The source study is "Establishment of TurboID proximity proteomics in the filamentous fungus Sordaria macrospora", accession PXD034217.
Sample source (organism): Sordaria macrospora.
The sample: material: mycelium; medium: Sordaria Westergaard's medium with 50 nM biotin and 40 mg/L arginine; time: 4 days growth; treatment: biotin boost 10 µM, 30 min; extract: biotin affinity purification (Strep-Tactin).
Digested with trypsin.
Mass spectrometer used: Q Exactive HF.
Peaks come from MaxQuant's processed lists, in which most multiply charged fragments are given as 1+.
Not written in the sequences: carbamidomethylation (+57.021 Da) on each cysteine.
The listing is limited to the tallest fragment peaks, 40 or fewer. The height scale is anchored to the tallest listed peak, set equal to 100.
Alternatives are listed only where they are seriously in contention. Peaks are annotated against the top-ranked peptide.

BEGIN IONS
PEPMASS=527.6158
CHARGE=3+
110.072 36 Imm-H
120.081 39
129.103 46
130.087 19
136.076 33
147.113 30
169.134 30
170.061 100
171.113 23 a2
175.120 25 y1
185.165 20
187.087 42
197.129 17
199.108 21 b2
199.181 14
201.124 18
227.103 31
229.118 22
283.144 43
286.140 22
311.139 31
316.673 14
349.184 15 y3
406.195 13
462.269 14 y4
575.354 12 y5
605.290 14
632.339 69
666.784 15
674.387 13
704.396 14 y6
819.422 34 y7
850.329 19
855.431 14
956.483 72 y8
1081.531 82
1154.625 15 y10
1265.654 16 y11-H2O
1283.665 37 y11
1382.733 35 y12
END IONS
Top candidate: TPVEVVHDELISSR
P(correct): 0.99
Modified residues: none | Elemental formula: C68H113N19O24 | Calculated mass: 1579.8206 Da | Matched intensity: 31% | Bonds covered: 10 of 13 | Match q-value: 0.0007 | Protein: Ankyrin repeat protein (SMACR_04900, A0A8S8ZRJ0) | Residues: 1636-1649 | Order not fixed by the main ion series: T1-P2